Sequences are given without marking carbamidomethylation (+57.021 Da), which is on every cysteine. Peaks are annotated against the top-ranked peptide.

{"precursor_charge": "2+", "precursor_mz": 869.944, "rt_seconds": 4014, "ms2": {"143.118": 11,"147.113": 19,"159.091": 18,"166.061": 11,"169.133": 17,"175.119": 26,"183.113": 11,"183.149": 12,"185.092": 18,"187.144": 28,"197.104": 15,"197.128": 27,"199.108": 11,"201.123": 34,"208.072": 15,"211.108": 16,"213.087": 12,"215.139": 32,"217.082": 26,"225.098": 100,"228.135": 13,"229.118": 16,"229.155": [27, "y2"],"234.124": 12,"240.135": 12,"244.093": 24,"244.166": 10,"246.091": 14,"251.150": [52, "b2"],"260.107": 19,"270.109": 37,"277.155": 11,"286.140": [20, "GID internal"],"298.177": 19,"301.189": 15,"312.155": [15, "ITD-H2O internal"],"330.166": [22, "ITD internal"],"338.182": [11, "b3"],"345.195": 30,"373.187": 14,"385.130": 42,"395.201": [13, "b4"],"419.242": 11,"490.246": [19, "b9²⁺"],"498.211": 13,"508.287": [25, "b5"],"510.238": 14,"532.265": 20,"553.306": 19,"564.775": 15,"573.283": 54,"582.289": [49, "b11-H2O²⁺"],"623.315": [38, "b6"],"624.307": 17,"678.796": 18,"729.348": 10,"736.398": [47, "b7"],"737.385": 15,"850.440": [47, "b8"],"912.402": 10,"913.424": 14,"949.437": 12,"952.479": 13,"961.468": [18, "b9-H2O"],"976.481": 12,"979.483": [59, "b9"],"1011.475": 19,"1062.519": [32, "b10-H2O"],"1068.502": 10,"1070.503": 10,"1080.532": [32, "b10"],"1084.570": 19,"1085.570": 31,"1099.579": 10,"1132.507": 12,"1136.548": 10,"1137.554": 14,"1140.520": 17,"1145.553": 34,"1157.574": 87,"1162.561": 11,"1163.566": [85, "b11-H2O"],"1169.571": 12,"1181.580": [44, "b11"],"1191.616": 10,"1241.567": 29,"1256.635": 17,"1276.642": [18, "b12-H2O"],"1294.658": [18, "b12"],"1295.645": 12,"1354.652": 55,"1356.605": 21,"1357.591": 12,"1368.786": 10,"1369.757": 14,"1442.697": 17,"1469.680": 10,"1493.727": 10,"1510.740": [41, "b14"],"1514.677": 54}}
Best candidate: LHSGIDLNETTITDLP [0.90]
Modified residues: none
Share of listed intensity explained: 32%
Backbone bonds with an ion: 12 of 15

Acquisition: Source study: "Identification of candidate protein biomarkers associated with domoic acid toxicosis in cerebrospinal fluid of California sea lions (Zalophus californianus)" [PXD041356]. The analysed material came from Zalophus californianus. Recorded for this sample: material: cerebrospinal fluid; setting: stranded animals in rehabilitation, collected post-mortem. Enzyme used for proteolysis: trypsin. Instrument for these spectra: Orbitrap Fusion Lumos.